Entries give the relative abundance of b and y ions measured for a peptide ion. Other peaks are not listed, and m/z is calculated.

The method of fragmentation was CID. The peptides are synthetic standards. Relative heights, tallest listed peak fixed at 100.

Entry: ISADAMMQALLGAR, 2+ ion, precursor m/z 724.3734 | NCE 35
246.1561 12 y2
272.1605 4 b3
303.1775 81 y3
387.1874 11 b4
416.2616 87 y4
430.2446 7 y8^2
458.2245 23 b5
529.3456 46 y5
531.2833 2 y10^2
589.2650 52 b6
600.3828 66 y6
624.3154 16 y12^2
667.8314 12 y13^2
728.4413 11 y7
848.3641 28 b8
859.4818 97 y8
919.4012 34 b9
990.5223 65 y9
1032.4852 71 b10
1061.5594 29 y10
1145.5693 100 b11
1176.5864 18 y11
1202.5908 15 b12
1247.6235 7 y12
1273.6279 24 b13
1334.6555 3 y13

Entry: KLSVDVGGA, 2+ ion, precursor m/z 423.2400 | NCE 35
147.0764 16 y2
204.0979 37 y3
242.1863 15 b2
272.1605 6 b5^2
303.1663 18 y4
321.6947 4 b6^2
329.2183 15 b3
350.2054 11 b7^2
378.7162 64 b8^2
418.1932 4 y5
428.2867 4 b4
517.2617 8 y6
543.3137 26 b5
604.2937 19 y7
642.3821 100 b6
699.4036 49 b7
717.3777 6 y8
756.4250 44 b8

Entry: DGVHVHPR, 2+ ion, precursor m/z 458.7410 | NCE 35
173.0557 1 b2
175.1190 5 y1
205.0951 2 b4^2
272.1241 22 b3
272.1717 22 y2
323.1588 47 b6^2
323.1826 47 y5^2
371.6852 2 b7^2
372.7168 7 y6^2
401.2275 100 y7^2
409.1830 48 b4
409.2306 48 y3
508.2514 42 b5
508.2990 42 y4
645.3104 31 b6
645.3580 31 y5
742.3631 1 b7
744.4264 1 y6
801.4478 1 y7

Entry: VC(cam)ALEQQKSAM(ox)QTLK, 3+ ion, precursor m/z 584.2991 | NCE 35
181.1259 1 y3^2
245.1552 1 y4^2
260.1064 7 b2
260.1969 7 y2
318.6729 1 y5^2
331.1435 3 b3
361.2445 1 y3
397.7075 1 y7^2
444.2275 1 b4
461.7549 1 y8^2
479.2448 1 b8^2
489.3031 1 y4
525.7842 1 y9^2
558.2793 1 b10^2
573.2701 2 b5
636.3385 1 y5
654.3348 7 y11^2
695.8263 1 b12^2
701.3287 1 b6
707.3756 1 y6
710.8768 20 y12^2
746.3502 100 b13^2
746.3954 100 y13^2
794.4077 3 y7
802.8922 1 b14^2
826.4108 23 y14^2
829.3873 1 b7
922.5026 1 y8
957.4822 1 b8
1044.5143 1 b9
1115.5514 1 b10
1178.6198 1 y10

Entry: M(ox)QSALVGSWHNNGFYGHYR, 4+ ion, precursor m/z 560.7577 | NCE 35
159.0853 1 y3^3
175.1190 1 y1
178.0924 1 y4^3
232.4468 1 y5^3
238.1242 2 y3^2
266.6350 3 y4^2
276.1013 12 b2
281.4697 1 y6^3
300.4768 2 y7^3
338.1823 5 y2
338.4911 5 y8^3
348.1666 9 y5^2
363.1333 5 b3
376.5054 4 y9^3
422.1917 16 y10^3
434.1704 3 b4
450.2116 3 y7^2
475.2412 16 y3
484.2182 10 y11^3
507.2330 8 y8^2
513.2288 16 y12^3
532.2360 100 y13^3
532.2626 100 y4
547.2545 29 b5
564.2545 1 y9^2
602.9535 32 y15^3
614.2824 4 b11^2
626.6325 40 y16^3
632.7839 26 y10^2
634.9495 4 b17^3
646.3229 5 b6
655.6432 78 y17^3
671.3038 6 b12^2
689.3040 5 b18^3
695.3260 30 y5
698.3294 8 y18^3
699.8146 19 b13^2
703.3444 10 b7
725.8236 6 y11^2
769.3396 9 y12^2
773.3488 11 b14^2
790.3763 5 b8
797.8503 70 y13^2
842.3944 3 y6
847.3846 32 y14^2
854.8805 1 b15^2
883.3912 2 b16^2
899.4158 2 y7
903.9266 4 y15^2
939.4451 1 y16^2
976.4557 1 b9
982.9612 1 y17^2
1013.4588 1 y8
1033.4523 1 b18^2
1046.9905 1 y18^2
1127.5017 1 y9
1227.5575 1 b11

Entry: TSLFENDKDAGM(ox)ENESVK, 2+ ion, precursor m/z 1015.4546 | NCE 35
302.1711 2 b3
333.2133 13 y3
449.2395 5 b4
462.2558 8 y4
548.2348 1 y10^2
561.2591 3 b10^2
576.2988 29 y5
578.2820 9 b5
612.2823 4 y11^2
663.2875 1 b12^2
692.3250 5 b6
705.3414 19 y6
726.8172 14 y13^2
727.8088 1 b13^2
784.8303 3 b14^2
791.3385 15 y14^2
807.3519 34 b7
849.3516 14 b15^2
852.3768 13 y7
864.8727 41 y15^2
892.8676 11 b16^2
909.3982 50 y8
921.4147 32 y16^2
935.4469 18 b8
942.4018 7 b17^2
964.9307 13 y17^2
980.4354 100 y9
1050.4739 85 b9
1095.4623 65 y10
1121.5110 44 b10
1178.5323 11 b11
1223.5573 62 y11
1325.5677 10 b12
1338.5842 24 y12
1452.6271 36 y13
1454.6104 21 b13
1568.6533 6 b14
1581.6697 14 y14
1697.6959 17 b15
1728.7382 4 y15
1784.7279 6 b16
1841.8221 1 y16
1883.7964 6 b17

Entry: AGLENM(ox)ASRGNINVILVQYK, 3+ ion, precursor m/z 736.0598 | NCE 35
242.1499 1 b3
310.1761 5 y2
325.6972 1 y5^2
371.1925 5 b4
382.2393 2 y6^2
431.7735 1 y7^2
438.2347 13 y3
473.7242 1 b9^2
485.2354 2 b5
488.7949 1 y8^2
502.2349 2 b10^2
537.3031 51 y4
545.3370 3 y9^2
559.2564 25 b11^2
615.7984 74 b12^2
630.8691 4 y11^2
632.2708 4 b6
650.3872 48 y5
672.8199 44 b13^2
703.3079 5 b7
708.9197 19 y12^2
722.3541 88 b14^2
752.4357 10 y13^2
763.4713 100 y6
778.8961 34 b15^2
787.9543 17 y14^2
790.3400 3 b8
835.4382 34 b16^2
861.4720 8 y15^2
862.5397 39 y7
884.9724 19 b17^2
918.4935 23 y16^2
946.4411 5 b9
976.5826 64 y8
983.0148 8 y17^2
1003.4626 4 b10
1039.5568 4 y18^2
1089.6666 7 y9
1117.5055 5 b11
1203.7096 1 y10
1230.5896 4 b12
1260.7311 3 y11
1344.6324 1 b13
1416.8322 1 y12

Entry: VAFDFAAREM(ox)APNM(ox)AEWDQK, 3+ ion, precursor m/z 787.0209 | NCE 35
275.1714 15 y2
318.1812 7 b3
353.1638 3 y5^2
388.6823 3 y6^2
390.1983 8 y3
433.2082 15 b4
462.2000 14 y7^2
504.2509 7 b9^2
519.2215 10 y8^2
567.7479 61 y9^2
576.2776 24 y4
577.7686 21 b10^2
580.2766 7 b5
603.2664 24 y10^2
613.2872 36 b11^2
651.3137 21 b6
661.8135 8 b12^2
676.7841 13 y11^2
705.3203 27 y5
718.8350 16 b13^2
722.3508 31 b7
741.3054 16 y12^2
776.3574 19 y6
792.3527 3 b14^2
819.3560 29 y13^2
827.8713 5 b15^2
854.8745 19 y14^2
878.4519 6 b8
890.3931 51 y15^2
892.3925 27 b16^2
923.3928 19 y7
963.9273 30 y16^2
1007.4945 21 b9
1021.4407 74 y17^2
1037.4357 8 y8
1042.9457 19 b18^2
1094.9750 100 y18^2
1106.9750 14 b19^2
1130.4935 23 y19^2
1134.4884 44 y9
1154.5299 12 b10
1205.5255 8 y10
1225.5670 41 b11
1322.6198 1 b12
1436.6627 4 b13
1481.6035 1 y12

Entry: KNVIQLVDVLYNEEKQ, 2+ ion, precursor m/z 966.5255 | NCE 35
275.1714 2 y2
342.2136 6 b3
404.2140 14 y3
455.2976 19 b4
505.3057 1 b9^2
533.2566 8 y4
569.2748 4 y9^2
583.3562 14 b5
643.3793 1 b11^2
647.2995 32 y5
675.3510 2 y11^2
696.4403 28 b6
700.4008 3 b12^2
739.3803 3 y12^2
764.9221 7 b13^2
795.5087 74 b7
810.3629 76 y6
829.4434 8 b14^2
845.4565 5 y14^2
893.4909 63 b15^2
902.4780 22 y15^2
910.5356 73 b8
923.4469 78 y7
1009.6041 64 b9
1022.5153 73 y8
1122.6881 74 b10
1137.5422 100 y9
1236.6107 72 y10
1285.7515 49 b11
1349.6947 50 y11
1399.7944 18 b12
1477.7533 37 y12
1528.8369 31 b13
1590.8374 20 y13
1657.8795 41 b14
1689.9058 11 y14
1785.9745 12 b15
1803.9487 9 y15

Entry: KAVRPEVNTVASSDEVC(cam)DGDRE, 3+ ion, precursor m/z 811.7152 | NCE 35
228.1581 1 b4^2
296.1221 1 y5^2
299.2078 1 b3
304.1616 8 y2
341.2057 2 b6^2
376.1374 2 y6^2
390.7400 3 b7^2
419.1885 5 y3
425.6716 3 y7^2
447.7614 5 b8^2
455.3089 7 b4
476.2100 30 y4
490.1929 3 y8^2
498.2853 20 b9^2
547.7064 63 y9^2
547.8195 63 b10^2
552.3616 2 b5
583.3380 38 b11^2
591.2224 30 y10^2
591.2369 30 y5
626.8541 26 b12^2
634.7384 7 y11^2
670.2570 40 y12^2
670.3701 40 b13^2
681.4042 9 b6
719.7912 20 y13^2
727.8835 52 b14^2
751.2675 100 y6
770.3150 10 y14^2
780.4727 19 b7
792.4048 60 b15^2
841.9390 60 b16^2
850.3359 49 y7
876.8707 5 y16^2
894.5156 10 b8
921.9543 37 b17^2
941.3920 2 y17^2
979.3785 66 y8
979.4678 66 b18^2
989.9184 3 y18^2
995.5632 10 b9
1007.9786 6 b19^2
1065.4921 33 b20^2
1094.4055 58 y9
1094.6317 58 b10
1117.5032 7 y20^2
1143.5426 21 b21^2
1153.0217 36 y21^2
1165.6688 16 b11
1181.4375 29 y10
1252.7008 3 b12
1268.4696 41 y11
1339.5067 45 y12
1339.7328 45 b13
1438.5751 3 y13
1454.7598 1 b14
1539.6228 1 y14
1583.8024 1 b15
1653.6656 1 y15
1682.8708 1 b16
1752.7341 1 y16

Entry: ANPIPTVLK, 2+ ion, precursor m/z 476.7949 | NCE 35
147.1128 1 y1
186.0873 17 b2
260.1969 1 y2
283.1401 1 b3
384.2549 97 y7^2
396.2242 5 b4
441.2764 2 y8^2
460.3130 1 y4
493.2769 1 b5
557.3657 14 y5
670.4498 2 y6
693.3930 1 b7
767.5026 100 y7
806.4771 2 b8
881.5455 1 y8

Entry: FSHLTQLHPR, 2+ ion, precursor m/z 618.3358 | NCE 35
175.1190 1 y1
235.1077 1 b2
272.1717 34 y2
372.1666 18 b3
376.2141 1 y6^2
409.2306 32 y3
414.2242 1 b7^2
432.7561 3 y7^2
485.2507 19 b4
501.2856 100 y8^2
522.3147 17 y4
544.8016 15 y9^2
586.2984 23 b5
650.3733 15 y5
714.3569 10 b6
751.4210 68 y6
827.4410 32 b7
864.5050 32 y7
964.4999 44 b8
1001.5639 4 y8
1061.5527 4 b9
1088.5959 2 y9